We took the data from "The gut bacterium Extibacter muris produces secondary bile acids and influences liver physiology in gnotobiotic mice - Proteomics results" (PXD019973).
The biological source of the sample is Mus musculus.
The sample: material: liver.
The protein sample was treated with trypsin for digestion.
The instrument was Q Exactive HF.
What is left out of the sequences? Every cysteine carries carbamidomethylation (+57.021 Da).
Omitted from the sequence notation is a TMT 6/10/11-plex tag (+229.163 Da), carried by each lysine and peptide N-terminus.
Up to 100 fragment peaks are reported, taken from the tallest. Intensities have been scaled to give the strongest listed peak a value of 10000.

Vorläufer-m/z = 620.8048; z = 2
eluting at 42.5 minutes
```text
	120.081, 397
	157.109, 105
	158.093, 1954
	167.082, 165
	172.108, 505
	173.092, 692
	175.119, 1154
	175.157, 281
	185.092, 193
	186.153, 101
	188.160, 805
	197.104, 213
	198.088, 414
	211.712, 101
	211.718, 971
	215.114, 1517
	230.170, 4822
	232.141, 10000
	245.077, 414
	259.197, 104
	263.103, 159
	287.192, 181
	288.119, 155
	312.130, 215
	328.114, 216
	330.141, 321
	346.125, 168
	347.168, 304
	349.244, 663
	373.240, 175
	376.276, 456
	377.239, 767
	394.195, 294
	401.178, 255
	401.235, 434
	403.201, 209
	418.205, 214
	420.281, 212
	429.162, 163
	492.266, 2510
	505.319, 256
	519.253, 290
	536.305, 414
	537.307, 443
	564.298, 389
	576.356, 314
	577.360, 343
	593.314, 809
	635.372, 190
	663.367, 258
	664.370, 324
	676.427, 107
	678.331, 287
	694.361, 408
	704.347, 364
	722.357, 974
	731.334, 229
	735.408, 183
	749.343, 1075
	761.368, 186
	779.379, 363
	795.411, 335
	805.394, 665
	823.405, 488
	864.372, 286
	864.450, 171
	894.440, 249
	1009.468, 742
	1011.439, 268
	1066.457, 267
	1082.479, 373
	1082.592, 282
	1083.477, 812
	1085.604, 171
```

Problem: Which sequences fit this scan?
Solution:
1. FDETTADGR 0.98

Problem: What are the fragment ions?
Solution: y1 (175.12), y2 (232.14), y3 (347.17), y4 (418.21), y5 (519.25), y7 (749.34), y8 (864.37), b1 (377.24), b2 (492.27), b4 (722.36), b5 (823.41), b6 (894.44), b7 (1009.47), y1-H2O (157.11), y1-NH3 (158.09), y2-NH3 (215.11), y3-NH3 (330.14), y4-NH3 (401.18), y7-H2O (731.33), b4-H2O (704.35), b5-H2O (805.39), a1 (349.24), a3 (593.31), a4 (694.36), a5 (795.41), TA internal (173.09), DE internal (245.08), TAD internal (288.12), DET-H2O internal (328.11), DET internal (346.13), immonium F (120.08), tag ion (230.17)

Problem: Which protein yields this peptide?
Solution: Fatty acid-binding protein 5 (Fabp5, Q05816), residues 73 to 81.

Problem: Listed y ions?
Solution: y1, y2, y3, y4, y5, y7 and y8.

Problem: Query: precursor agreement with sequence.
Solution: The calculated value is m/z 620.8040, and the resulting error is +1.3 ppm.

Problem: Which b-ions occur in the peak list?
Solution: b1, b2, b4, b5, b6 and b7.